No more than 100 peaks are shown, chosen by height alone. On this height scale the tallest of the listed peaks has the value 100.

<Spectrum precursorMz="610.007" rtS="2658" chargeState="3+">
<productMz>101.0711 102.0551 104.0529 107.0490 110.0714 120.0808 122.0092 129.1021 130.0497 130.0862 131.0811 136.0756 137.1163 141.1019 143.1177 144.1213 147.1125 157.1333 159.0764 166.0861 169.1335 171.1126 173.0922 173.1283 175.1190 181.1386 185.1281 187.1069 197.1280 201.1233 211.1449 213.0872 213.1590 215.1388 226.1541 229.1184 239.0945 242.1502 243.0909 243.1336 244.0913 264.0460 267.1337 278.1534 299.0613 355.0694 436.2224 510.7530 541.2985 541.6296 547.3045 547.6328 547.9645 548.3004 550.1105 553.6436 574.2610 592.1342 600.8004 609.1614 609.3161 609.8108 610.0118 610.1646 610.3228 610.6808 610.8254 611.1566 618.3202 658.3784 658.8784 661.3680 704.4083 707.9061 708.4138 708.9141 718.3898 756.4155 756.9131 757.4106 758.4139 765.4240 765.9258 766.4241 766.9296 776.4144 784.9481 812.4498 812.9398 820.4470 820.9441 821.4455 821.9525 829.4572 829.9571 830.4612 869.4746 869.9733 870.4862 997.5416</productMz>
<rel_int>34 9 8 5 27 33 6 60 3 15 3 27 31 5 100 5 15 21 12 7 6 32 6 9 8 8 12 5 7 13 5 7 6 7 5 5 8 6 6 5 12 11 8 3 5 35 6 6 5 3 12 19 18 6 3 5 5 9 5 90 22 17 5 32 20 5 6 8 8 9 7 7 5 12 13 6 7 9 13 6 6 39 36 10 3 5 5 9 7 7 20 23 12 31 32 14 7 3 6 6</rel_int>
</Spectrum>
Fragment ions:
m/z 143.1177: a2
m/z 129.1021: y1-H2O
m/z 765.4240: y14++
m/z 765.9258: y14++ iso1
m/z 101.0711: Q immonium
m/z 829.9571: y15++ iso1
m/z 171.1126: b2
m/z 829.4572: y15++
m/z 821.4455: y15-NH3++ iso1
m/z 820.9441: y15-NH3++
m/z 147.1125: y1
m/z 130.0862: y1-NH3
m/z 830.4612: y15++ iso2
m/z 708.4138: y13++ iso1
m/z 756.9131: y14-NH3++
m/z 821.9525: y15-NH3++ iso2
m/z 547.3045: b10-NH3++
m/z 707.9061: y13++
m/z 766.4241: y14++ iso2
m/z 658.3784: y12++
m/z 756.4155: y14-H2O++
m/z 104.0529: M immonium
m/z 718.3898: y7
m/z 820.4470: y15-H2O++
m/z 658.8784: y12++ iso1
m/z 661.3680: y6
m/z 757.4106: y14-NH3++ iso1
m/z 436.2224: y4
m/z 997.5416: b9
m/z 708.9141: y13++ iso2
m/z 144.1213: a2 iso1
m/z 610.0118: prec+++
m/z 766.9296: y14++ iso3
m/z 278.1534: y2
Peptide call: GLQDVLRTNLGPKGTMK
Estimated confidence: 0.99
Molecular formula: C78H138N24O24S; Intensity explained: 45%; Cleavages seen: 10 of 16; Neutral mass: 1826.999 Da

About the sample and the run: This one is from Homo sapiens. Sample details: material: cell lysate; method: SILAC, Q Exactive; silac pair: MCF-10A vs MCF-7. The proteins had been digested by trypsin. The data were collected using HCD fragmentation.